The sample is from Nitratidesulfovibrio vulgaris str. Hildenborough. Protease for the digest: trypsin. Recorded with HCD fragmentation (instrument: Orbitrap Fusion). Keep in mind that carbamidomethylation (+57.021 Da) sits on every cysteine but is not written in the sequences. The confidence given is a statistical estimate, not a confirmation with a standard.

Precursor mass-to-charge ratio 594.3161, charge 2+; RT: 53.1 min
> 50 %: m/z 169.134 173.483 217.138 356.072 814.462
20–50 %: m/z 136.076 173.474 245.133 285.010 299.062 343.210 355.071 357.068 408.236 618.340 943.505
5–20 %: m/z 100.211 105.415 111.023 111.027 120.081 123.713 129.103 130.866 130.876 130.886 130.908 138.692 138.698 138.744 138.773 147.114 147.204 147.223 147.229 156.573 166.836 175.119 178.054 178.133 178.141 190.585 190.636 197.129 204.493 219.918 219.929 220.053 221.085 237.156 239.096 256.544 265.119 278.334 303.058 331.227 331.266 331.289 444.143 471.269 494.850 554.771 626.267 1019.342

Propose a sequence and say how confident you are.
- LMEPVFQPAR (confidence 99%)

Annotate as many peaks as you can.
120.081: imm. F, 175.119: y1, 217.138: a2, 245.133: b2, 343.210: y3, 471.269: y4, 618.340: y5, 814.462: y7, 943.505: y8